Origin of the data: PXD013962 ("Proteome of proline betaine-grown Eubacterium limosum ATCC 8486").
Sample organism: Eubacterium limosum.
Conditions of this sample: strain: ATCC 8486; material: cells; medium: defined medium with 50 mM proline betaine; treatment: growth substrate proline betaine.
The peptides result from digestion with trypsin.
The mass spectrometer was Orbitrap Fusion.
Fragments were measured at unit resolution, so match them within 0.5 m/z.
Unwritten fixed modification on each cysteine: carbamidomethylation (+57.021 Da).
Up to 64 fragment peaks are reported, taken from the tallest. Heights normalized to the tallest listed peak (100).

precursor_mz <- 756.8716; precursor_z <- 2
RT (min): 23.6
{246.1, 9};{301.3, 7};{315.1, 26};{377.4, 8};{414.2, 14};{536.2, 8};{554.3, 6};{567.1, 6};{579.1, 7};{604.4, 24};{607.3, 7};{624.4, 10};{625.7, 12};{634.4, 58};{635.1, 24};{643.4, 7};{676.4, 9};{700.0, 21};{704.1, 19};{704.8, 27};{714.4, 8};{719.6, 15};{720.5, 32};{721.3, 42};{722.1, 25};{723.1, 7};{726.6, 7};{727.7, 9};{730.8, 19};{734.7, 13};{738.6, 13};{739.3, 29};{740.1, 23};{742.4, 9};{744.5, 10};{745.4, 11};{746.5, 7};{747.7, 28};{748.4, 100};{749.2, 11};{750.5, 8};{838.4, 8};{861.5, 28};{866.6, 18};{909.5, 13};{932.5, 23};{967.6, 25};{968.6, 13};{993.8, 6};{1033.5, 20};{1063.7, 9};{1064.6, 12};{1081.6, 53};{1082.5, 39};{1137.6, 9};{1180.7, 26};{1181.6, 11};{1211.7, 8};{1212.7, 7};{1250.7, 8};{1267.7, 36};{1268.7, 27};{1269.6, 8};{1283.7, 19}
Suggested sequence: NMSVNTFDEVTKK
Confidence: 99%
Could also be: none
Modified residues: none; Formula: C64H105N17O23S; Theoretical neutral mass: 1511.7290 Da; Matched intensity: 39%; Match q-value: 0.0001; Source protein: Large ribosomal subunit protein uL2 (rplB, A0AAC9W2M6); Protein positions: 15-27; Precursor neutral mass: 1511.729 Da; Order taken from the database: E9-V10, T11-K13
Explained peaks: {"634.4": "y11++", "1081.6": "y9", "1082.5": "y9 13C", "1267.7": "y11", "1268.7": "y11 13C", "1180.7": "y10", "315.1": "b3-H2O", "967.6": "y8", "604.4": "y5", "700.0": "y12++", "866.6": "y7", "719.6": "y6", "414.2": "b4-H2O", "968.6": "y8 13C", "909.5": "b8", "1064.6": "y9-NH3", "1181.6": "y10 13C", "1137.6": "b10", "246.1": "b2", "1250.7": "y11-NH3"}